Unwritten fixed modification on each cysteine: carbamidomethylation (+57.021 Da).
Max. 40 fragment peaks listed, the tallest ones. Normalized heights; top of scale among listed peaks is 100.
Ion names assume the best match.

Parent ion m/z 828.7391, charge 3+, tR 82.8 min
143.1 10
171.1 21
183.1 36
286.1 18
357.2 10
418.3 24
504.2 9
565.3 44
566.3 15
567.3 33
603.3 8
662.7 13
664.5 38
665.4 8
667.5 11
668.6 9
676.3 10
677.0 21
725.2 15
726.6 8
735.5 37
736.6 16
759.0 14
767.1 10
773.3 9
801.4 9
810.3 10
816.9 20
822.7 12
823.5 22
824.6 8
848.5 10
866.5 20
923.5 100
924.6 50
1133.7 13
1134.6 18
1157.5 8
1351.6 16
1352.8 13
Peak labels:
- y9, 923.5
- y9 M+1, 924.6
- y5, 565.3
- y6, 664.5
- y7, 735.5
- y11 2+, 567.3
- y4, 418.3
- y16 2+, 823.5
- b2, 171.1
- y8, 866.5
- b3, 286.1
- y7 M+1, 736.6
- b13, 1351.6
- y5 M+1, 566.3
- b14 2+, 725.2
- y15 2+, 759.0
- y11, 1133.7
- b13-H2O 2+, 667.5
- b13 2+, 676.3
- a2, 143.1
- y8-H2O, 848.5
- b16 2+, 810.3
- b4, 357.2
- b5, 504.2
- b6, 603.3
- y6 M+1, 665.4
- y22 2+, 1157.5
Peptide candidates:
- VADAFVVHEDGPNPIGMAVFGADR (99%)
Mods: none
Chemical formula: C110H166N30O34S
Intensity explained: 76%
Backbone bonds with an ion: 15 of 23
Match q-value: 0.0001
Taxon: Methylorubrum extorquens
Precursor neutral mass: 2483.195 Da

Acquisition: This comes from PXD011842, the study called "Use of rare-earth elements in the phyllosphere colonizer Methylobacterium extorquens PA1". In terms of species, the sample is from Methylorubrum extorquens PA1. The sample: strain: PA1; material: bacterial cells; setting: in planta (Arabidopsis thaliana phyllosphere). Proteins were digested with trypsin. Peptides were fragmented with HCD and the spectra were recorded on Orbitrap Fusion. Low-resolution MS/MS; allow 0.5 m/z on fragment masses.